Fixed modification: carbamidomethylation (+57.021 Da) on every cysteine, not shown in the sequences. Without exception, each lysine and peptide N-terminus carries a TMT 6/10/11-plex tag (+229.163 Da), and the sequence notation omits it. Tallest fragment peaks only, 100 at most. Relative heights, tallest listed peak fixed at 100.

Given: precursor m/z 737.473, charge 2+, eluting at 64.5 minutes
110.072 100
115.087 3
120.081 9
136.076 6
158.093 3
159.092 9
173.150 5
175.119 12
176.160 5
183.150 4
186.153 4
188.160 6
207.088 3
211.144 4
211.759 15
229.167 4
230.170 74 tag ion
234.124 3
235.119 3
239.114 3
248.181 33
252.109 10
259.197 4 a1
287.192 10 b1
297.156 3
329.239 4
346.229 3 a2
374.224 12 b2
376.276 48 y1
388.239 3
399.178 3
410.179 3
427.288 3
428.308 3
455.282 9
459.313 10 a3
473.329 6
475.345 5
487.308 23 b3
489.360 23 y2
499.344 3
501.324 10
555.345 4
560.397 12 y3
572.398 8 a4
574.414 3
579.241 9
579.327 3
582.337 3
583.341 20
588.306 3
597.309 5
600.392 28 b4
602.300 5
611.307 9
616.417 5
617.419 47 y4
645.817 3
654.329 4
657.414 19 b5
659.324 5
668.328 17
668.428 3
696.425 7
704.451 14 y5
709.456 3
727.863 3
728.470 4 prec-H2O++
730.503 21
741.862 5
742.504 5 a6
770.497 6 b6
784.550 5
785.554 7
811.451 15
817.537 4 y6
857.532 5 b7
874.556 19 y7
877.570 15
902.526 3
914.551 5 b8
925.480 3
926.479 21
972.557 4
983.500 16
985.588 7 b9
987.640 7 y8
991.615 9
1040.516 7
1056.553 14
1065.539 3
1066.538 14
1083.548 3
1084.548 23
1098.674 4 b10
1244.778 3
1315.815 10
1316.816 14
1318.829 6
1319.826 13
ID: GSLIGISGALK
Confidence: 99%
Theoretical neutral mass: 1472.9332 Da | Explained intensity: 38% | Bonds covered: 10 of 10 | Observed mass: 1472.931 Da | Order not fixed by the main ion series: none
Probably mixed in: VVATATEAWQHPLVVK [z=3] - b2 428.308, y2 475.345, b3 499.344, y3 574.414, y5 784.550, b8 972.557

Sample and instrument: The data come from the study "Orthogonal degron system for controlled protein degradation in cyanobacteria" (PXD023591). Organism(s): Synechococcus elongatus PCC 7942 = FACHB-805. Sample details: strain: PCC 7942; method: TMT labelling, nanoLC-MS/MS Q Exactive HF-X, HCD DDA; mixed conditions: uninduced, 2 h induced, 4 h induced degron system (3 replicates each). The proteins had been digested by trypsin.